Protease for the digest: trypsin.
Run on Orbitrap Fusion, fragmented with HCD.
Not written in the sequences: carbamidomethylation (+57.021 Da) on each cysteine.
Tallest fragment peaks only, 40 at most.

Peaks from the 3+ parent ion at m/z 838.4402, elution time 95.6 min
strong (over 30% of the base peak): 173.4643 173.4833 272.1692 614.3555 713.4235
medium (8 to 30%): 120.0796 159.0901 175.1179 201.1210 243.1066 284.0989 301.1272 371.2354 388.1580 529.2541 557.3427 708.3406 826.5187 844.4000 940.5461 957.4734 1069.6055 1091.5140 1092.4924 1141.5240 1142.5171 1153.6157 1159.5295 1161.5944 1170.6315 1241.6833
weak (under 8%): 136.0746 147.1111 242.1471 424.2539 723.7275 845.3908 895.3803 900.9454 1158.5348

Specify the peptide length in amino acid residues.
23 residues.

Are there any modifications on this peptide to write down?
No, nothing to report.

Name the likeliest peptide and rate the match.
1. WNSLTNQIDSIATENLVGSVVPR | firm, 99%

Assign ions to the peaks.
  159.0901 imm W
  175.1179 y1
  201.1210 int SL
  242.1471 int QI
  243.1066 int NQ
  272.1692 y2
  284.0989 b2-17
  301.1272 b2
  371.2354 y3
  388.1580 b3
  557.3427 y5
  614.3555 y6
  713.4235 y7
  826.5187 y8
  844.4000 b7
  940.5461 y9
  957.4734 b8
  1069.6055 y10
  1141.5240 b10-18
  1142.5171 b10-17
  1153.6157 y11-17
  1159.5295 b10
  1170.6315 y11
  1241.6833 y12

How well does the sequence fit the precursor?
Theory gives m/z 838.4380; the error is then +2.6 ppm.

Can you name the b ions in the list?
b2, b3, b7, b8 and b10.

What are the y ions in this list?
y1, y2, y3, y5, y6, y7, y8, y9, y10, y11 and y12.